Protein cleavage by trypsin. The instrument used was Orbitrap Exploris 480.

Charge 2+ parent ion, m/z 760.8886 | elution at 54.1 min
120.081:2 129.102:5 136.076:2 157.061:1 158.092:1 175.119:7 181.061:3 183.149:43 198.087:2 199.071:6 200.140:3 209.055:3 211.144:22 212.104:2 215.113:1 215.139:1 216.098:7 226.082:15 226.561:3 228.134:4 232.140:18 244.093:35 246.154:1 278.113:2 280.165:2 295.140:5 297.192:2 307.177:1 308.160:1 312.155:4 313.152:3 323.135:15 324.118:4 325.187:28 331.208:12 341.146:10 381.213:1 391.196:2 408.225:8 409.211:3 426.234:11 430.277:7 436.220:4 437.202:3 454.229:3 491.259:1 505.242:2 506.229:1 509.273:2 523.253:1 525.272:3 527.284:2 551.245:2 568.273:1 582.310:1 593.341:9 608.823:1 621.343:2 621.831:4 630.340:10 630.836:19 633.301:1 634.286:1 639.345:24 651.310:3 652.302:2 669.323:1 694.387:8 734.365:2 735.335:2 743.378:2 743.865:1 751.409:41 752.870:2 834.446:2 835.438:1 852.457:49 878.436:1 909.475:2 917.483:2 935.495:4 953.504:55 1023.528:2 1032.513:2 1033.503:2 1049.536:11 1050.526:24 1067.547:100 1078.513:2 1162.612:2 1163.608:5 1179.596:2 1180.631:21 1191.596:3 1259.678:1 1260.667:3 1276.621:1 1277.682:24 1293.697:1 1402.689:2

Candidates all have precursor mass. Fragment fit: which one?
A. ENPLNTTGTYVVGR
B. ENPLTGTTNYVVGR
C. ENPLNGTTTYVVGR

Best fit: A
Matching the b and y ions to the spectrum gives 18 for A, 13 for B and 15 for C.

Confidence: 0.99
Matched peaks: 136.076 immonium Y; 158.092 y1-NH3; 175.119 y1; 183.149 int(PL-CO); 200.140 int(LN-CO); 211.144 int(PL); 212.104 int(NP); 215.113 y2-NH3; 216.098 a2; 226.082 b2-H2O; 228.134 int(LN); 232.140 y2; 244.093 b2; 313.152 a3; 323.135 b3-H2O; 324.118 b3-NH3; 325.187 int(NPL); 331.208 y3; 341.146 b3; 426.234 a4; 430.277 y4; 436.220 b4-H2O; 437.202 b4-NH3; 454.229 b4; 525.272 y10-H2O^2; 527.284 int(PLNTT); 551.245 b5-NH3; 568.273 b5; 582.310 y11-NH3^2; 593.341 y5; 630.340 y12-H2O^2; 630.836 y12-NH3^2; 639.345 y12^2; 651.310 b6-H2O; 669.323 b6; 694.387 y6; 751.409 y7; 834.446 y8-H2O; 852.457 y8; 935.495 y9-H2O; 953.504 y9; 1049.536 y10-H2O; 1050.526 y10-NH3; 1067.547 y10; 1162.612 y11-H2O; 1163.608 y11-NH3; 1180.631 y11; 1259.678 y12-H2O; 1260.667 y12-NH3; 1277.682 y12